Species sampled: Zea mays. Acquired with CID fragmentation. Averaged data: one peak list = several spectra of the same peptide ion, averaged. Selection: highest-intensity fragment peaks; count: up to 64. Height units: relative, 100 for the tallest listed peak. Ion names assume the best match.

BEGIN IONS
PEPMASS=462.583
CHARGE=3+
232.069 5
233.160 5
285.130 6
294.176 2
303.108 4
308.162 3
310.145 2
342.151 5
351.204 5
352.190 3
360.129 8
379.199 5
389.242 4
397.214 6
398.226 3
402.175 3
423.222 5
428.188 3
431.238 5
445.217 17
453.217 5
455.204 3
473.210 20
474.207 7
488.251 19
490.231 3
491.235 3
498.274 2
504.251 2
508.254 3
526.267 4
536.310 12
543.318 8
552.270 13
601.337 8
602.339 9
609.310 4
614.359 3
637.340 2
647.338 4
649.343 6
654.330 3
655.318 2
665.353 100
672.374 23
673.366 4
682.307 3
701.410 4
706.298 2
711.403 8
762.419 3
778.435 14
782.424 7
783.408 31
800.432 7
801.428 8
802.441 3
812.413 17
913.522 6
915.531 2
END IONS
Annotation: b2 (232.069), y2 (294.176), b3 (303.108), IGH internal (308.162), GHF internal (342.151), b4 (360.129), AIGH internal (379.199), y3 (431.238), a5 (445.217), b5-H2O (455.204), b5 (473.210), b5+i (474.207), y4 (488.251), y5 (601.337), y6 (672.374), y6+i (673.366), y7-NH3 (783.408), y7 (800.432), y7+i (801.428), y7+2i (802.441), y8 (913.522)
Candidates:
1. C[+57.0215]AAGIIQAIGHFK	confident
Mods: carbamidomethylation on C1
Molecular formula: C62H100N18O16S
Share of listed intensity explained: 40%
Backbone bonds with an ion: 10 of 12
Protein: Sucrose-phosphatase 1 (SPP1, Q9FQ11)
Protein positions: 248-260